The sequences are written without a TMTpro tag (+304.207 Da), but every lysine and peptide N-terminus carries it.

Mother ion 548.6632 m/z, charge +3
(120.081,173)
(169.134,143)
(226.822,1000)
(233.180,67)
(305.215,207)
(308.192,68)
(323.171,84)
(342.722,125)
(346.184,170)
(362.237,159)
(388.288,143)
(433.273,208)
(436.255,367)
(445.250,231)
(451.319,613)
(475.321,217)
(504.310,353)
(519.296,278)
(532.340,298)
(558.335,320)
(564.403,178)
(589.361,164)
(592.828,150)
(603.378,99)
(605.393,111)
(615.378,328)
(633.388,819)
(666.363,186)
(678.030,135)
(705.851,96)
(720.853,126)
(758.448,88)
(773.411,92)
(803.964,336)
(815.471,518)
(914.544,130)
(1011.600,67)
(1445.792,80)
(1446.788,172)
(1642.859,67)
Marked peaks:
- 346.184: y3 +GNR
- 445.250: y4 +V
- 558.335: y5 +L
- 758.448: y7 +SL
- 815.471: y8 +G
- 914.544: y9 +V
- 1011.600: y10 +P
- 362.237: b1 +G
- 475.321: b2 +L
- 532.340: b3 +G
- 633.388: b4 +T
- 615.378: b4-H2O
- 605.393: a4
- 305.215: cleaved tag
Rank 1: GLGTPVGSLLVGNR
Confidence in the match: 99%
Calculated monoisotopic mass: 1642.9691 Da
Mass error: -0.8 ppm
Intensity explained: 40%
Observed mass: 1642.968 Da
Residues the ladder does not order: S8-L9, G12-R14

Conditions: Peptides were generated by digestion with trypsin. The peptides were measured on Orbitrap Fusion Lumos.